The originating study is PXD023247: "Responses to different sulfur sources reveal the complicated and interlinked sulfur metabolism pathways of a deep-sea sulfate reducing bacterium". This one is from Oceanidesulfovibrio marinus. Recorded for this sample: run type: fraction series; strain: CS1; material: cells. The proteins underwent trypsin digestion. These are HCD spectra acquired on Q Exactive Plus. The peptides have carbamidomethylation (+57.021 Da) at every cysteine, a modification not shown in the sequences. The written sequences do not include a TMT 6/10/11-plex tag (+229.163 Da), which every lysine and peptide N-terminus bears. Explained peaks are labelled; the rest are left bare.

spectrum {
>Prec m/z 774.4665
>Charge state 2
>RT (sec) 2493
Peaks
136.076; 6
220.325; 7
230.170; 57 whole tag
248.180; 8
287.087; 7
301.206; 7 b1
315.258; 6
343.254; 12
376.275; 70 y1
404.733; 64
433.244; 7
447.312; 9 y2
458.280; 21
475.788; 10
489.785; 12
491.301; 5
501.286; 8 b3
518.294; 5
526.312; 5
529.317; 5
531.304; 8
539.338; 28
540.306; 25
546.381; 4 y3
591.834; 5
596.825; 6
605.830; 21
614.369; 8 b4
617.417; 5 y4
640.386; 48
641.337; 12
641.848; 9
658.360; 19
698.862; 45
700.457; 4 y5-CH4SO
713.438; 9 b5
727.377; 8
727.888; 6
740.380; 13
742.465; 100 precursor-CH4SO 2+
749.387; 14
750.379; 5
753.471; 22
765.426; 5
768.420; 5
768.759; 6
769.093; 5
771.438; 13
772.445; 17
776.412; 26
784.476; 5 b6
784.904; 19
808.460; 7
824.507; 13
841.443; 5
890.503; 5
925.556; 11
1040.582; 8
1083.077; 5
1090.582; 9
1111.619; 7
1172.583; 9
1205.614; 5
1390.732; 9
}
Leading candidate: AAELVAM[Oxidation]AVAK
Match confidence: 90%
Lower-ranked matches: n/a
Modifications: oxidation on M7; Molecular formula: C63[13C]8H124N14[15N]2O19S; Theoretical neutral mass: 1546.9158 Da; Error: +1.7 ppm; Backbone bonds with an ion: 9 of 10; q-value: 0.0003; Species: Oceanidesulfovibrio marinus; Measured neutral mass: 1546.918 Da; Residues whose order the peaks leave open: A2-E3
Probably co-isolated: LDAELPGMDK [z=2] - 458.280 is b2; 491.301 is y2; 529.317 is b3; 658.360 is b4; 771.438 is b5; 776.412 is y5